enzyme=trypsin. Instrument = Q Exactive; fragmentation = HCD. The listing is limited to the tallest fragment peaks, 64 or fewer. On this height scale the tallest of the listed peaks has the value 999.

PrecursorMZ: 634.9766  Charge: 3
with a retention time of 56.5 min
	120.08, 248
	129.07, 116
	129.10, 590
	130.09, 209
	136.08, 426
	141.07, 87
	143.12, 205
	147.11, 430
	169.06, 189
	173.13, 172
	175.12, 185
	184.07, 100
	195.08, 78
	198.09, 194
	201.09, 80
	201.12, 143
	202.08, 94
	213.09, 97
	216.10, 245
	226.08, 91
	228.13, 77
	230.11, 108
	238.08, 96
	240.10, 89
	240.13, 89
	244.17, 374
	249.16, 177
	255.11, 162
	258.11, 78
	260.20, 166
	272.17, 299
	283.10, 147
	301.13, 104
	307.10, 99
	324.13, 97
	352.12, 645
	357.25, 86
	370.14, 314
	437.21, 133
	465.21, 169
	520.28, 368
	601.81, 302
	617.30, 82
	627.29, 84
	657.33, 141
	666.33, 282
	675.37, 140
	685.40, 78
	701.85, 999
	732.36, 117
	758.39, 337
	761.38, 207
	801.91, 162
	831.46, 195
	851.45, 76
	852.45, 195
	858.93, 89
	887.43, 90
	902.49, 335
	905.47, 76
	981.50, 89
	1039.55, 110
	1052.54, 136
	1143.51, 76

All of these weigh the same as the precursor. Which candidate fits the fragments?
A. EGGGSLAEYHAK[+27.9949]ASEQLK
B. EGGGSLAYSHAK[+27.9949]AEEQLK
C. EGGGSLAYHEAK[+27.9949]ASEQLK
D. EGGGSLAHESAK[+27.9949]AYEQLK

A, i.e. EGGGSLAEYHAK[+27.9949]ASEQLK.

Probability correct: 85%
Identified fragments:
129.10	y1-H2O
130.09	y1-NH3
136.08	Imm-Y
147.11	y1
169.06	b2-H2O
173.13	int(SL-CO)
184.07	int(GGS-H2O)
201.09	int(AE)
201.12	int(SL)
202.08	int(GGS)
216.10	a3
226.08	b3-H2O
228.13	int(AK[+27.9949])
230.11	int(EQ-CO)
240.10	int(EQ-H2O)
258.11	int(EQ)
260.20	y2
283.10	b4-H2O
301.13	int(YH)
370.14	b5-H2O
520.28	y9^2
601.81	y10^2
657.33	y11-H2O^2
666.33	y11^2
675.37	y6
701.85	y12^2
758.39	y13^2
801.91	y14^2
831.46	y7
858.93	y16^2
902.49	y8
1039.55	y9